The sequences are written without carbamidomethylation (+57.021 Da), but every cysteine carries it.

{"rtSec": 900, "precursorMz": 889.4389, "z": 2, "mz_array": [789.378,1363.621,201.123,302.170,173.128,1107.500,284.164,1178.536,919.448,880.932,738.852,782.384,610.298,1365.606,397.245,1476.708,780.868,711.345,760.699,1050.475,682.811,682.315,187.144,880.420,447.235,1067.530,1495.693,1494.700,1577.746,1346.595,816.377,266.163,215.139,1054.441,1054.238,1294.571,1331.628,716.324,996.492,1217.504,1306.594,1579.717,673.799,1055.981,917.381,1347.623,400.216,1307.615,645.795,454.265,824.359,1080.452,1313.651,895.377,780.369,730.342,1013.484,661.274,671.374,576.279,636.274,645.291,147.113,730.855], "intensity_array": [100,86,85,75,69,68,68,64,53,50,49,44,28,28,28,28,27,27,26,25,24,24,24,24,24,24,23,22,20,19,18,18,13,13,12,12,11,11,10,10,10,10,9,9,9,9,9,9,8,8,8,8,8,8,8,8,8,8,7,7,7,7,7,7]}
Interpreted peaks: 147.113 y_1, 447.235 y_3, 610.298 y_4, 711.345 y_5, 782.384 y_6, 919.448 y_7, 1050.475 y_8, 1107.500 y_9, 1178.536 y_10, 1306.594 y_11, 1363.621 y_12, 682.315 y_12^2+, 1476.708 y_13, 738.852 y_13^2+, 1577.746 y_14, 789.378 y_14^2+, 201.123 b_2, 302.170 b_3, 671.374 b_7, 996.492 b_10, 1067.530 b_11, 1331.628 b_13, 1494.700 b_14, 816.377 b_15^2+, 266.163 y_2-H2O, 645.291 y_11-NH3^2+, 1346.595 y_12-NH3, 673.799 y_12-NH3^2+, 730.342 y_13-NH3^2+, 780.369 y_14-H2O^2+, 780.868 y_14-NH3^2+, 284.164 b_3-H2O, 397.245 b_4-H2O, 454.265 b_5-H2O, 576.279 b_12-NH3^2+, 173.128 a_2, 880.420 parent-H2O^2+, 880.932 parent-NH3^2+, 187.144 int. TL-CO, 215.139 int. TL, 400.216 int. TLGQ, 645.795 y_11-NH3^2+ isotope, 682.811 y_12^2+ isotope, 1495.693 b_14 isotope
Match: TVTLGQAGMHATYYHK
Match confidence: 0.99
PTMs: none
Chemical formula: C79H120N22O23S
Calculated mass: 1776.8617 Da
Precursor error: +0.8 ppm
Intensity explained: 86%
Bond coverage: 14 of 15
Protein: Mitochondrial import receptor subunit TOM40 homolog (TOMM40, O96008)
Protein positions: 262-277
Organism: Homo sapiens

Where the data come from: The origin of the sample is Homo sapiens. Experimental condition: run type: fraction series; strain: HEK293; material: cells; fraction: 19. MS2 fragmentation method: HCD.